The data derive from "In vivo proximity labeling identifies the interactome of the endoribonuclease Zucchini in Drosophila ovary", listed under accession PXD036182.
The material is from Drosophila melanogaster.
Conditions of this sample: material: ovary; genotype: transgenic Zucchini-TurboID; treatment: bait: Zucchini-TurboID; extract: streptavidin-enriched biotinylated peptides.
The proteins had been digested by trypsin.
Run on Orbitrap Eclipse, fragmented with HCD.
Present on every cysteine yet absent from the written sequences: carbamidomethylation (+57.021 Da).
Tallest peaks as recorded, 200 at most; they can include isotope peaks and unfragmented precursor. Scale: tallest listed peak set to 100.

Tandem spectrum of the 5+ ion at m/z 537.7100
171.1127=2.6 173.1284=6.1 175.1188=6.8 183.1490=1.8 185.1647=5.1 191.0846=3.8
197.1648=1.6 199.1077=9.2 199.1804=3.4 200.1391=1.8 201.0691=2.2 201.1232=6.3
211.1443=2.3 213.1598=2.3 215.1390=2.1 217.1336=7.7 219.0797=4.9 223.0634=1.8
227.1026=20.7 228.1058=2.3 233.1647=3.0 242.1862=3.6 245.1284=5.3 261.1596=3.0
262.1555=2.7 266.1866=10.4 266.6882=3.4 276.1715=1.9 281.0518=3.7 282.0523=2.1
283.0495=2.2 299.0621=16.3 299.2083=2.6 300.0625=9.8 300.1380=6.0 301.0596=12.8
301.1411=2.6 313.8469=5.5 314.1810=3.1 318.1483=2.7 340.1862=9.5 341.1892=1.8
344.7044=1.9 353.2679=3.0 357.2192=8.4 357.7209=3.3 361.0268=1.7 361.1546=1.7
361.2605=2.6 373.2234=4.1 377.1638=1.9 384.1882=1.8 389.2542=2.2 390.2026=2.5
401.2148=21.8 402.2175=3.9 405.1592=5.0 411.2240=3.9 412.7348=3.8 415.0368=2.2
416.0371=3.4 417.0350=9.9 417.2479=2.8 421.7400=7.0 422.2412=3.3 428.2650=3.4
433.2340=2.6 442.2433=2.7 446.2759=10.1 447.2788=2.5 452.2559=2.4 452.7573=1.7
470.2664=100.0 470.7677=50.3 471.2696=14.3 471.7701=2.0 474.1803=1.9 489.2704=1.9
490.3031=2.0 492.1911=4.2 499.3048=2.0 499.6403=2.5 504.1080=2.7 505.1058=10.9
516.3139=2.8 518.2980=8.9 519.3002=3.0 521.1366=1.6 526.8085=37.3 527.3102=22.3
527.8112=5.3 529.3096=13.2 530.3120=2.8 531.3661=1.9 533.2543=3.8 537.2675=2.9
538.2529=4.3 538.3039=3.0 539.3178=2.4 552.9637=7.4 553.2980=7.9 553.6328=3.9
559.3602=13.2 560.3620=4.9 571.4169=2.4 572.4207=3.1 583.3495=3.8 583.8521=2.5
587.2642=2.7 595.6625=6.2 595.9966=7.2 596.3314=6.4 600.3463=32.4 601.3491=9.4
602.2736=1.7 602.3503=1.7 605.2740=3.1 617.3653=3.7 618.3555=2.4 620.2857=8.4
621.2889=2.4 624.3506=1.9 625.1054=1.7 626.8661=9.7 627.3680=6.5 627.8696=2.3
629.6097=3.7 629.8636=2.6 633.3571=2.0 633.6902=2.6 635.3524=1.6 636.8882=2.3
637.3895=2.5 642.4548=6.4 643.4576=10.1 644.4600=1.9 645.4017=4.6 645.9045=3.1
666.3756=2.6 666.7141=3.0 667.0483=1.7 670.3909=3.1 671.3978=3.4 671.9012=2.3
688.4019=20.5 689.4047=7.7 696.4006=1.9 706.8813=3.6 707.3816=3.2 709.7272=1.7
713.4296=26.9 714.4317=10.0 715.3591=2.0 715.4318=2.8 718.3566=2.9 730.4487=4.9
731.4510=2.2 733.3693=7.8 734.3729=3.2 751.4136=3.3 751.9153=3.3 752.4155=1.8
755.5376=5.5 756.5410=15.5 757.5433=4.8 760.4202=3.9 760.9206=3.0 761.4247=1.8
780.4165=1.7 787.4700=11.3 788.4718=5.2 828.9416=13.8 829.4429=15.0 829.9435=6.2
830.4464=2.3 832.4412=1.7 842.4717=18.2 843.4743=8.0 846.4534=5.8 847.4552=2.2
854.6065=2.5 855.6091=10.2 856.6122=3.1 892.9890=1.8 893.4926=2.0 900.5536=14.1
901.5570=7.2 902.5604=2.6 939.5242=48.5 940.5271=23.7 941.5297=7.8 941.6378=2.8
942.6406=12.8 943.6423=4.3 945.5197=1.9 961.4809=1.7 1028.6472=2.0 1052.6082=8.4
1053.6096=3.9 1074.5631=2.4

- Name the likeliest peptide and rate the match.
  GIKFLEVIKPFCSILPEIAKPER
Conf.: 99%

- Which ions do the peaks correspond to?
  171.1127 is b2+, 173.1284 is int SI-CO, 175.1188 is y1+, 183.1490 is int LP-CO, 185.1647 is int VI-CO, 199.1077 is int PE-CO, 200.1391 is int AK, 201.1232 is int SI, 211.1443 is int LP, 213.1598 is int VI, 217.1336 is int PF-CO, 227.1026 is int PE, 228.1058 is int PE M+1, 233.1647 is int FL-CO, 242.1862 is int IK, 245.1284 is int PF, 261.1596 is int FL, 276.1715 is int KF, 299.2083 is b3+, 313.8469 is y8+++, 314.1810 is y8+++ M+1, 340.1862 is int LPE, 341.1892 is int LPE M+1, 344.7044 is b6++, 357.2192 is y6++, 357.7209 is y6++ M+1, 361.1546 is int CSI, 373.2234 is int KPF, 384.1882 is y3-NH3+, 389.2542 is int IKF, 390.2026 is int FLE, 401.2148 is y3+, 402.2175 is y3+ M+1, 405.1592 is int PFC, 411.2240 is int PEIA, 412.7348 is y7-H2O++, 421.7400 is y7++, 422.2412 is y7++ M+1, 428.2650 is b4-H2O+, 446.2759 is b4+, 447.2788 is b4+ M+1, 470.2664 is y8++, 470.7677 is y8++ M+1, 471.2696 is y8++ M+2, 471.7701 is y8++ M+3, 489.2704 is int FLEV, 492.1911 is int PFCS, 518.2980 is y9-NH3++, 526.8085 is y9++, 527.3102 is y9++ M+1, 527.8112 is y9++ M+2, 529.3096 is y4+, 530.3120 is y4+ M+1, 531.3661 is a5+, 533.2543 is int KPFC, 539.3178 is int PEIAK, 552.9637 is y14+++, 553.2980 is y14+++ M+1, 553.6328 is y14+++ M+2, 559.3602 is b5+, 560.3620 is b5+ M+1, 583.3495 is y10++, 583.8521 is y10++ M+1, 595.6625 is y15+++, 595.9966 is y15+++ M+1, 596.3314 is y15+++ M+2, 600.3463 is y5+, 601.3491 is y5+ M+1, 602.3503 is y5+ M+2, 605.2740 is int PFCSI, 618.3555 is y11-NH3++, 626.8661 is y11++, 627.3680 is y11++ M+1, 627.8696 is y11++ M+2, 633.3571 is y16+++, 633.6902 is y16+++ M+1, 636.8882 is b11++, 637.3895 is b11++ M+1, 666.3756 is y17+++, 666.7141 is y17+++ M+1, 667.0483 is y17+++ M+2, 670.3909 is b6-H2O+, 688.4019 is b6+, 689.4047 is b6+ M+1, 696.4006 is y6-NH3+, 706.8813 is y12++, 707.3816 is y12++ M+1, 713.4296 is y6+, 714.4317 is y6+ M+1, 715.4318 is y6+ M+2, 718.3566 is int PFCSIL, 751.4136 is b13-H2O++, 751.9153 is b13-H2O++ M+1, 752.4155 is b13-H2O++ M+2, 760.4202 is b13++, 760.9206 is b13++ M+1, 761.4247 is b13++ M+2, 780.4165 is y13++, 787.4700 is b7+, 788.4718 is b7+ M+1, 828.9416 is y14++, 829.4429 is y14++ M+1, 829.9435 is y14++ M+2, 830.4464 is y14++ M+3, 842.4717 is y7+, 843.4743 is y7+ M+1, 892.9890 is y15++, 893.4926 is y15++ M+1, 900.5536 is b8+, 901.5570 is b8+ M+1, 902.5604 is b8+ M+2, 939.5242 is y8+, 940.5271 is y8+ M+1, 941.5297 is y8+ M+2, 1028.6472 is b9+, 1052.6082 is y9+, 1053.6096 is y9+ M+1

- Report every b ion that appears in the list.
  b2, b3, b4, b5, b6, b7, b8, b9, b11 and b13.

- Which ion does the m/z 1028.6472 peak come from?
  m/z 1028.6472 is due to b9+, that is, the first 9 residues (GIKFLEVIK), charge 1+.

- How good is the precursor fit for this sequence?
  With a calculated m/z of 537.7100, the error comes to 0.0 ppm.